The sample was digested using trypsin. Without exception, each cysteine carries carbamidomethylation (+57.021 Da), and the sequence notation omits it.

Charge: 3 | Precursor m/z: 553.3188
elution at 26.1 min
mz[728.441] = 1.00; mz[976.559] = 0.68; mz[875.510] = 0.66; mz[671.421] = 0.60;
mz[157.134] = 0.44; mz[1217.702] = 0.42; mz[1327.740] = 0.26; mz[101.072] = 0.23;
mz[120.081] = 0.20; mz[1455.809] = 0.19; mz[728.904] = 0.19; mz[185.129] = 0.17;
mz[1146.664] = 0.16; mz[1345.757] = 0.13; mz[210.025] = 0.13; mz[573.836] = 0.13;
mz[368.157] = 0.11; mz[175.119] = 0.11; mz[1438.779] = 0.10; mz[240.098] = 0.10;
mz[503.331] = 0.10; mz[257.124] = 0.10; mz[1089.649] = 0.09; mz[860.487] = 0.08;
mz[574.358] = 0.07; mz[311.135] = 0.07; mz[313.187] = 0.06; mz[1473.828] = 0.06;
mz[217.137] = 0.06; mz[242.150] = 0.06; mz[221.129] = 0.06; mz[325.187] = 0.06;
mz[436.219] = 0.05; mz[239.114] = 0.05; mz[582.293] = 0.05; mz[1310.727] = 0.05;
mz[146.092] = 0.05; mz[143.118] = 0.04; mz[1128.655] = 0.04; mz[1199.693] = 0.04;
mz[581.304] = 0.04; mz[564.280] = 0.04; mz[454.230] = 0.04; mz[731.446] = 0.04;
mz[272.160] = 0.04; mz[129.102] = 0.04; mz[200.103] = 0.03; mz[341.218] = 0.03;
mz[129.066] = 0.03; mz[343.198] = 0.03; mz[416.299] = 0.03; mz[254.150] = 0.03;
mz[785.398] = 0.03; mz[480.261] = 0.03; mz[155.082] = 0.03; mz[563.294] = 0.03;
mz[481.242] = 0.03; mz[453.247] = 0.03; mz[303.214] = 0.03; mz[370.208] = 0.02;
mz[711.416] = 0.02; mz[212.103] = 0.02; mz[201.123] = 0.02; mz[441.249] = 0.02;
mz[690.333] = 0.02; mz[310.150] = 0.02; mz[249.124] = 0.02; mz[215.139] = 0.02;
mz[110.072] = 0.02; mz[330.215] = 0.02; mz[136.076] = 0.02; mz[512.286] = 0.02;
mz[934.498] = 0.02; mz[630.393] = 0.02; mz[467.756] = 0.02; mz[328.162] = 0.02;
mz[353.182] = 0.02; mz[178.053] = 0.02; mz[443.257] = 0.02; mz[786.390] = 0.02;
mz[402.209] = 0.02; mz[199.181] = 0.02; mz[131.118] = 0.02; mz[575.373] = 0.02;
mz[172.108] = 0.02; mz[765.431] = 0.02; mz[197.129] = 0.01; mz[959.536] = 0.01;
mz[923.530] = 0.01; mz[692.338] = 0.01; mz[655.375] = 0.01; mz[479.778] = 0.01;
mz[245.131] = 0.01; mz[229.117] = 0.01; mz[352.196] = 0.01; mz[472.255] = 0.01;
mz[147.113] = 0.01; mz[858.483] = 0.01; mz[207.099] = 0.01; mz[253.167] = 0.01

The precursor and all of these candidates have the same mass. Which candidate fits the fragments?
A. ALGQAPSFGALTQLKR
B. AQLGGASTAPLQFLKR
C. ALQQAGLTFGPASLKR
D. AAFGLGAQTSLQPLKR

Answer: C
How many b and y ions does each candidate match? 9 for A, 7 for B, 18 for C and 3 for D.

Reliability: very strong, 99%
Fragment matches: y(1) 175.119, y(2) 303.214, y(3) 416.299, y(4) 503.331, y(6) 671.421, y(7) 728.441, y(8) 875.510, y(9) 976.559, y(10) 1089.649, y(11) 1146.664, y(11)^2+ 573.836, y(12) 1217.702, y(13) 1345.757, y(14) 1473.828, b(2) 185.129, b(3) 313.187, b(4) 441.249, b(5) 512.286, y(7)-17 711.416, y(8)-17 858.483, y(9)-17 959.536, y(9)-18^2+ 479.778, y(11)-18 1128.655, y(12)-18 1199.693, y(13)-18 1327.740, y(14)-18 1455.809, y(14)-17^2+ 728.904, b(8)-18 765.431, a(2) 157.134, int AG 129.066, int GP 155.082, int QA-28 172.108, int LT-18 197.129, int QA 200.103, int SL 201.123, int LT 215.139, int TF-28 221.129, int LQ 242.150, int TF 249.124, int GLT-18 254.150, int QQ 257.124, int GLT 272.160, int QQA 328.162, int AGLT 343.198, int LQQ 370.208, immonium Q 101.072, immonium F 120.081